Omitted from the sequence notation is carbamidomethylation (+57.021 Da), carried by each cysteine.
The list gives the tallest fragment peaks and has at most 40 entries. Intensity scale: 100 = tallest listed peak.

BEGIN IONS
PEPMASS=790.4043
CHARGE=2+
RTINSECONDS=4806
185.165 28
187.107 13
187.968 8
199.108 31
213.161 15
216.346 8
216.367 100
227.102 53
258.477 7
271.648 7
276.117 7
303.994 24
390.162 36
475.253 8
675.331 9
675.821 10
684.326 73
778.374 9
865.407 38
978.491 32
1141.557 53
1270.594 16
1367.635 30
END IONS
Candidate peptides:
* VLPEYLSNWTTEK (0.99)
Modified residues: none; Chemical formula: C73H110N16O23; Monoisotopic mass: 1578.7930 Da; Matched intensity: 64%; Organism: Danio rerio; Measured neutral mass: 1578.794 Da
Fragment annotation: 684.326 [y11^2]; 227.102 [internal-PE]; 1141.557 [y9]; 865.407 [y7]; 978.491 [y8]; 199.108 [internal-PE-28]; 1367.635 [y11]; 185.165 [a2]; 1270.594 [y10]; 213.161 [b2]; 675.821 [y11-17^2]; 675.331 [y11-18^2]; 778.374 [y6]

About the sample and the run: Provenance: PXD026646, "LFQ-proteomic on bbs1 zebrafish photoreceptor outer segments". Organism of origin: Danio rerio. Outer segments isolated from dissected retinae, sucrose gradient enrichment, iST kit digestion (trypsin), iRT spike-in; nanoLC C18 (M-Class) on Q Exactive HF-X, DDA top20 HCD, label-free quantification. Experimental condition: material: photoreceptor outer segments (retina); genotype: bbs1 knockout; time: adult, 5 months; extract: sucrose gradient enriched outer segments. Proteolysis: trypsin. Fragmentation was done with HCD.